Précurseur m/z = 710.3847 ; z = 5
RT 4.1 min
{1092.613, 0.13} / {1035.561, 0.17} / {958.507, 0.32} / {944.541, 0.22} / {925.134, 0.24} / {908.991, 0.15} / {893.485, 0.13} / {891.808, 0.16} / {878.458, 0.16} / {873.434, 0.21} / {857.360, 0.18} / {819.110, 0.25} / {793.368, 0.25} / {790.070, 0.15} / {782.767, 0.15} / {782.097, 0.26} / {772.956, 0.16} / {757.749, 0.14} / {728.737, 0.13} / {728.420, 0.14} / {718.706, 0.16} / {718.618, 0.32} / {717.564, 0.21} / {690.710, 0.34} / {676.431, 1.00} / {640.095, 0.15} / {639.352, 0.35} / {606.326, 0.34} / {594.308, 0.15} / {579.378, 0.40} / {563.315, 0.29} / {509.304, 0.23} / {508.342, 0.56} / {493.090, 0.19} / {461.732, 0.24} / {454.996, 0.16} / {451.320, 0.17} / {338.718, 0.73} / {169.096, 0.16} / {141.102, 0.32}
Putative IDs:
1. [TMTpro]-RAEHQDK[TMTpro]VDEVPGLSGQSDDVPAGK[TMTpro] via the M+1 peak - 90%
Intensity explained: 51%
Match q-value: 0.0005
From protein: Breast carcinoma-amplified sequence 1 (BCAS1, O75363)
Order not fixed by the main ion series: R1-D9, P12-G13, L14-Q17, S18-V21
Interpreted peaks: 141.10 [int(PA-CO)], 169.10 [int(PA)], 338.72 [y4(2+)], 451.32 [y1], 508.34 [y2], 563.32 [b9(3+)], 579.38 [y3], 606.33 [b10(3+)], 639.35 [b11(3+)], 676.43 [y4], 690.71 [b13(3+)], 819.11 [b17(3+)], 908.99 [b10(2+)], 1035.56 [b13(2+)]

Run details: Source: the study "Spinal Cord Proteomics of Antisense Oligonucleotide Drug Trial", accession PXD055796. The sample derives from Homo sapiens. Experimental condition: run type: fraction series; material: spinal cord tissue; extract: high-pH reversed-phase peptide fraction; fraction: 60. The protein sample was treated with trypsin for digestion. Tandem mass spectra were obtained on Orbitrap Astral by means of HCD fragmentation.